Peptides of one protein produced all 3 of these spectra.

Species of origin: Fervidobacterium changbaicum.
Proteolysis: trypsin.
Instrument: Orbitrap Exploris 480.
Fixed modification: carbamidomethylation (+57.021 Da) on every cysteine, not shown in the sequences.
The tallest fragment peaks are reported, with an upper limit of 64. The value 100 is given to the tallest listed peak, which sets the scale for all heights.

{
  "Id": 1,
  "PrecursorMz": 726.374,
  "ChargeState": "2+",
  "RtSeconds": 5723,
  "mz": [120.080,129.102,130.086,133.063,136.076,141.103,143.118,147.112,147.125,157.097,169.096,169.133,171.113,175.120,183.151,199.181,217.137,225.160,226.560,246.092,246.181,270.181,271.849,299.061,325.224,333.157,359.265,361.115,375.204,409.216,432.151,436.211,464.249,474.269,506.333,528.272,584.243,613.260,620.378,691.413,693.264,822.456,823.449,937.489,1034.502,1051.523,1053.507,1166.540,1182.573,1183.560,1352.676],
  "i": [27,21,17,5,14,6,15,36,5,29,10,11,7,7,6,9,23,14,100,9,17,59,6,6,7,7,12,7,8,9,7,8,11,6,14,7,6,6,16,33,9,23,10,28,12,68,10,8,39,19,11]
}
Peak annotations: y9+ (1051.523) | b3+ (270.181) | y10+ (1182.573) | y1+ (147.112) | y6+ (691.413) | b2+ (157.097) | y8+ (937.489) | F immonium (120.080) | y7+ (822.456) | a2+ (129.102) | y2+ (246.181) | y1-NH3+ (130.086) | y5+ (620.378) | int GL-CO (143.118) | y4+ (506.333) | y9-NH3+ (1034.502) | y3+ (359.265) | y12+ (1352.676) | int MN (246.092) | int NFL (375.204) | int GL (171.113) | int ANF (333.157) | int MND (361.115) | int NFLV (474.269) | b6-NH3+ (613.260)
First choice: VGLMNDMANFLVK
Conf.: 0.99

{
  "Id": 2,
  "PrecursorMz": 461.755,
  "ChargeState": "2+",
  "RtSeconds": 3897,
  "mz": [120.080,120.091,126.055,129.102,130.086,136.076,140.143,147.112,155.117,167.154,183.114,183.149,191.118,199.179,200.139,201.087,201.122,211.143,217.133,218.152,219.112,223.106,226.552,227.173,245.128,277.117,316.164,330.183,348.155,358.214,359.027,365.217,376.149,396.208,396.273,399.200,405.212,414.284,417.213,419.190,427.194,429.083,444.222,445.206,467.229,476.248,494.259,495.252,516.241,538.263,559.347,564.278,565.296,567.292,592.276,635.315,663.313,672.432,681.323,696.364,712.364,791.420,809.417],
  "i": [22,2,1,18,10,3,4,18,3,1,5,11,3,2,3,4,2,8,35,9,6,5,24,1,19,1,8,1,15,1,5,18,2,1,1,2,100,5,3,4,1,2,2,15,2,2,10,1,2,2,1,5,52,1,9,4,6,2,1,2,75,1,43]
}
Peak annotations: y7++ (405.212) | y6+ (712.364) | y5+ (565.296) | y7+ (809.417) | int PF-CO (217.133) | F immonium (120.080) | int PF (245.128) | y1+ (147.112) | y3+ (365.217) | y1-H2O+ (129.102) | int FAE (348.155) | int PFAE (445.206) | a2+ (183.149) | y1-NH3+ (130.086) | y4+ (494.259) | y2+ (218.152) | int PFAEF (592.276) | int PFA (316.164) | b2+ (211.143) | int PFAEFA (663.313) | int FA (219.112) | int AE (201.087) | int AEFA (419.190) | int FA-CO (191.118) | y2-H2O+ (200.139) | y4-H2O+ (476.248) | y2-NH3+ (201.122) | int EF (277.117) | b3+ (358.214) | y7-H2O++ (396.208)
First choice: IPFAEFAK
Conf.: 0.99

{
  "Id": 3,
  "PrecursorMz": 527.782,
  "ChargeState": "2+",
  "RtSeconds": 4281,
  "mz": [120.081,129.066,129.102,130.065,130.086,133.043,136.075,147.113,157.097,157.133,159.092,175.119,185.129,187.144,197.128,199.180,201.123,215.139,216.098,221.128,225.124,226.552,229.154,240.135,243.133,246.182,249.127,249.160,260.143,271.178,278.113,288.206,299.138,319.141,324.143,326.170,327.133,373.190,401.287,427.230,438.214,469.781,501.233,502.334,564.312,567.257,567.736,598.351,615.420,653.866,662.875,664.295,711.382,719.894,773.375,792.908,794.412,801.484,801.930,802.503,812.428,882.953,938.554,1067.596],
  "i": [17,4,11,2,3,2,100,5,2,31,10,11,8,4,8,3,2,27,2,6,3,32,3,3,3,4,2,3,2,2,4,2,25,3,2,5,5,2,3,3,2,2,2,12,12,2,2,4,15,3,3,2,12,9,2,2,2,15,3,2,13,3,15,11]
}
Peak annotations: a2+ (215.139) | F immonium (120.081) | y7+ (812.428) | y5+ (564.312) | y6+ (711.382) | y1-H2O+ (129.102) | y1+ (147.113) | b3-H2O+ (326.170) | y2+ (246.182) | int FGN (319.141) | y1-NH3+ (130.086) | b2-H2O+ (225.124) | b2+ (243.133) | y2-NH3+ (229.154) | y7-H2O+ (794.412)
First choice: EITFGNFVK
Conf.: 0.99

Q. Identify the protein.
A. Citrate transporter (CBS1_02200, A0ABX5QQI3).

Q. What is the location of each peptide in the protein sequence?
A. IPFAEFAK (166-173), VGLMNDMANFLVK (294-306), EITFGNFVK (395-403).

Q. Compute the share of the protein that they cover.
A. The covered part amounts to 30 of 427 residues (7%).